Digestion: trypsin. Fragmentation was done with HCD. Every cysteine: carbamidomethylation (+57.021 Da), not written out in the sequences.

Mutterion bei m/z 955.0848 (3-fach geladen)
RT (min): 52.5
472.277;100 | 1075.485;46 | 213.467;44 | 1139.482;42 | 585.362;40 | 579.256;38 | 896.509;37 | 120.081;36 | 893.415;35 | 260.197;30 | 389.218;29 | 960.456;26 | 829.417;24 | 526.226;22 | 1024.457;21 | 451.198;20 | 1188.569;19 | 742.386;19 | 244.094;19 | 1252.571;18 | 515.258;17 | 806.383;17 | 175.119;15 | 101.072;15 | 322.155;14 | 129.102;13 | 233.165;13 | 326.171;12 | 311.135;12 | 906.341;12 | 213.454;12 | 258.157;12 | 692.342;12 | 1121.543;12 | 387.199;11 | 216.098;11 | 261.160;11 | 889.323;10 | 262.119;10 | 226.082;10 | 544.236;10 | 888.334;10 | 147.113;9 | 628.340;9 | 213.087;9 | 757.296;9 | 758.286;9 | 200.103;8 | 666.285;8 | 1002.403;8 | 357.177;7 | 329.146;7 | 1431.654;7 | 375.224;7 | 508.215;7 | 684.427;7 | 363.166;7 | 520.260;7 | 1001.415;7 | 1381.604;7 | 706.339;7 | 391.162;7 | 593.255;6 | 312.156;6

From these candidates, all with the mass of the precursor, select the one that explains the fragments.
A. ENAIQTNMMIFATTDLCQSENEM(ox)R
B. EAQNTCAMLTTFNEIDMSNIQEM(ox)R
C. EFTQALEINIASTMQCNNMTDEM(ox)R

EAQNTCAMLTTFNEIDMSNIQEM(ox)R (B). Matched b and y fragment ions: 5 for A, 14 for B and 3 for C.

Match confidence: near certain, 99%
Interpreted peaks: y1 (175.119) | y2 (322.155) | y3 (451.198) | y4 (579.256) | y5 (692.342) | y6 (806.383) | y7 (893.415) | y8 (1024.457) | y9 (1139.482) | y10 (1252.571) | y11 (1381.604) | b3 (329.146) | b5 (544.236) | b8 (906.341) | y2-CH4SO (258.157) | y3-CH4SO (387.199) | y4-CH4SO (515.258) | y5-CH4SO (628.340) | y6-CH4SO (742.386) | y7-CH4SO (829.417) | y8-CH4SO (960.456) | y9-CH4SO (1075.485) | y10-CH4SO (1188.569) | y12-CH4SO (1431.654) | b3-H2O (311.135) | b5-H2O (526.226) | b7-H2O (757.296) | b7-NH3 (758.286) | b8-H2O (888.334) | b8-NH3 (889.323) | b9-H2O (1001.415) | b9-NH3 (1002.403) | int(NEI) (357.177) | int(TFN) (363.166) | int(FNE) (391.162) | Imm-Q (101.072) | Imm-F (120.081)